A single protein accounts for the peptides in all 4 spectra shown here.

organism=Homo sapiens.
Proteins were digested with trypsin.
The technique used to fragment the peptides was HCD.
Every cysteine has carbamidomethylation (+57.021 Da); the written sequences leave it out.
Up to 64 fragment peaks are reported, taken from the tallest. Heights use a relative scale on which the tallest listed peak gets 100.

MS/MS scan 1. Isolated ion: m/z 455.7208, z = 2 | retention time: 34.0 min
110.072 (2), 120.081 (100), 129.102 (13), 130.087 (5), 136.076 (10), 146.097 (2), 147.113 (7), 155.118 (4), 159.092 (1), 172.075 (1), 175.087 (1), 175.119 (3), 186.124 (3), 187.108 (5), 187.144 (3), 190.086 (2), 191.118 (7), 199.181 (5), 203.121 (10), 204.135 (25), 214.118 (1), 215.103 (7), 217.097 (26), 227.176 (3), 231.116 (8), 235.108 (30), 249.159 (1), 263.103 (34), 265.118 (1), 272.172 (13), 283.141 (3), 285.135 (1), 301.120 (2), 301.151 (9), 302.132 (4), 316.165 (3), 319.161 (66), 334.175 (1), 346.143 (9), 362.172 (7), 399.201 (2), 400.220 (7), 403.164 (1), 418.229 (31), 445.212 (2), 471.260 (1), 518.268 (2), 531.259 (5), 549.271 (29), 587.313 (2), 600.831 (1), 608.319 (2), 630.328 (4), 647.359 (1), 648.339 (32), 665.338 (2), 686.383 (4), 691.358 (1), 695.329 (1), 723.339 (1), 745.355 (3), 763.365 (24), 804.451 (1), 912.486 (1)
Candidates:
* FDVMVN[Deamidated]GK [firm]
Fragment assignments: y1 (147.11), y2 (204.14), y3 (319.16), y4 (418.23), y5 (549.27), y6 (648.34), y7 (763.37), b2 (263.10), b3 (362.17), y1-H2O (129.10), y1-NH3 (130.09), y2-H2O (186.12), y2-NH3 (187.11), y3-H2O (301.15), y3-NH3 (302.13), y4-H2O (400.22), y7-H2O (745.36), a2 (235.11), a3 (334.18), int. VM-CO (203.12), int. DV (215.10), int. VM (231.12), int. DVM (346.14), int. MVN[Deamidated]G (403.16), int. DVMV (445.21), immonium F (120.08)

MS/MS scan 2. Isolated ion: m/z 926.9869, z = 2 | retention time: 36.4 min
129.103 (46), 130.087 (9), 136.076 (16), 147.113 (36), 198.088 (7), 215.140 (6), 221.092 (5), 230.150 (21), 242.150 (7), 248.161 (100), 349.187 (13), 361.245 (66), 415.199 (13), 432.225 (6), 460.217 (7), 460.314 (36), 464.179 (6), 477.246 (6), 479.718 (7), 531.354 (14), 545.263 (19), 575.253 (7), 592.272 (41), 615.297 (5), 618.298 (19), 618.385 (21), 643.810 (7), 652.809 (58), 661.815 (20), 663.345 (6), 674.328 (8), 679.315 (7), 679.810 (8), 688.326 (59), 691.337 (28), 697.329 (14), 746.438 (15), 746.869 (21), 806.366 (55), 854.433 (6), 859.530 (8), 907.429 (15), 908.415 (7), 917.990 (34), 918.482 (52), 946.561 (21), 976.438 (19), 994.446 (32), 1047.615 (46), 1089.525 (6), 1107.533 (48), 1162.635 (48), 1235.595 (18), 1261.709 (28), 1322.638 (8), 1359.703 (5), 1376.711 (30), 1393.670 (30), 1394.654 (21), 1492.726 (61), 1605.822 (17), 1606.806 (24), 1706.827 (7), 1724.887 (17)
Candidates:
* KGYQDVDTSLQSAVITK [firm]
Fragment assignments: y1 (147.11), y2 (248.16), y3 (361.25), y4 (460.31), y5 (531.35), y6 (618.39), y7 (746.44), y8 (859.53), y9 (946.56), y10 (1047.62), y11 (1162.64), y12 (1261.71), y13 (1376.71), y16 (1724.89), b3 (349.19), b4 (477.25), b5 (592.27), b6 (691.34), b7 (806.37), b8 (907.43), b9 (994.45), b10 (1107.53), b11 (1235.60), b11^2+ (618.30), b12 (1322.64), b12^2+ (661.82), b13 (1393.67), b13^2+ (697.33), b14 (1492.73), b14^2+ (746.87), b15 (1605.82), y1-H2O (129.10), y1-NH3 (130.09), y2-H2O (230.15), y13-NH3 (1359.70), y16-NH3^2+ (854.43), b4-NH3 (460.22), b5-NH3 (575.25), b6-NH3 (674.33), b9-H2O (976.44), b10-H2O (1089.53), b10-H2O^2+ (545.26), b12-H2O^2+ (652.81), b13-H2O^2+ (688.33), a6 (663.35), prec-H2O^2+ (917.99), prec-NH3^2+ (918.48), int. IT (215.14), int. GY (221.09), int. LQ (242.15), int. GYQD (464.18), immonium Y (136.08)

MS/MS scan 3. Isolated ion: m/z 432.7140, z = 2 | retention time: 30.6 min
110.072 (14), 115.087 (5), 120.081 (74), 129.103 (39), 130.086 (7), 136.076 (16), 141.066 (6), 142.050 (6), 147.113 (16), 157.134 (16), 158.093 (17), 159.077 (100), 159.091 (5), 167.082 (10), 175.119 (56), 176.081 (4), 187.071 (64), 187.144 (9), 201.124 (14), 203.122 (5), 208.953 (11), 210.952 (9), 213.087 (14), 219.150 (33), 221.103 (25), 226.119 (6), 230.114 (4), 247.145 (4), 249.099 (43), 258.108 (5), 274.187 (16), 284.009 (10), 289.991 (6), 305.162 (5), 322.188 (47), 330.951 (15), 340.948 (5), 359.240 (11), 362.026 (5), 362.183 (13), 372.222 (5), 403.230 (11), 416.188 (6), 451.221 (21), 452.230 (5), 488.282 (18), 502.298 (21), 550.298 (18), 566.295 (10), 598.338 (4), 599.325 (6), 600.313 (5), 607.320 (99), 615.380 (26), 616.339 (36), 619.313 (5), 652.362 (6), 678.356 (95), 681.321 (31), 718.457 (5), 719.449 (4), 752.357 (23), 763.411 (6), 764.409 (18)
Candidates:
* DAAGVEFR [firm]
Fragment assignments: y1 (175.12), y2 (322.19), y4 (550.30), y5 (607.32), y6 (678.36), b2 (187.07), b3 (258.11), y1-NH3 (158.09), y2-NH3 (305.16), a2 (159.08), a3 (230.11), immonium F (120.08)

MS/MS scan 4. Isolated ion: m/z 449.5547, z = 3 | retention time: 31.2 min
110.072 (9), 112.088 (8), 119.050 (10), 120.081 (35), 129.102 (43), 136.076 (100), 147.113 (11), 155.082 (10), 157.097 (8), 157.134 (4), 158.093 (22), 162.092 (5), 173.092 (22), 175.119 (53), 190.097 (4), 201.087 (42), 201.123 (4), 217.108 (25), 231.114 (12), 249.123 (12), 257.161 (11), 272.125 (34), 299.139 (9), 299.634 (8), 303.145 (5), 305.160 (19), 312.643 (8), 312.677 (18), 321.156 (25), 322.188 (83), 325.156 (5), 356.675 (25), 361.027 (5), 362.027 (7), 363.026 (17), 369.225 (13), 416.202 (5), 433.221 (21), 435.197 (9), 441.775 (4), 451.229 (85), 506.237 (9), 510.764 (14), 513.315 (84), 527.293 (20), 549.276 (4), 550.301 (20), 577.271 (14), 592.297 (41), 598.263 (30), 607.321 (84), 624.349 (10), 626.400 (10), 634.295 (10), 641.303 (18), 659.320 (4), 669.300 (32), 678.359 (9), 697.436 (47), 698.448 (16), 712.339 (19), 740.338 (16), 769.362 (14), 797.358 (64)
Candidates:
* YYRDAAGVEFR [firm]
Fragment assignments: y1 (175.12), y2 (322.19), y3 (451.23), y4 (550.30), y5 (607.32), y6 (678.36), y9^2+ (510.76), y10^2+ (592.30), b4 (598.26), b4^2+ (299.63), b5 (669.30), b6 (740.34), b7 (797.36), y1-NH3 (158.09), y2-NH3 (305.16), y3-H2O (433.22), a2 (299.14), a5 (641.30), a6 (712.34), a7 (769.36), int. GV-CO (129.10), int. GV (157.10), int. YRD (435.20), int. YRDA (506.24), immonium R-NH3 (112.09), immonium F (120.08), immonium Y (136.08)

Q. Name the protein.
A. P2X purinoceptor 5 (P2RX5, Q93086).

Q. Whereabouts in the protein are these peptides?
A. KGYQDVDTSLQSAVITK (53-69), YYRDAAGVEFR (300-310), DAAGVEFR (303-310), FDVMVNGK (320-327).

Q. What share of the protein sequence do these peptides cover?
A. The peptides include 36 of the 444 residues of the protein (8%).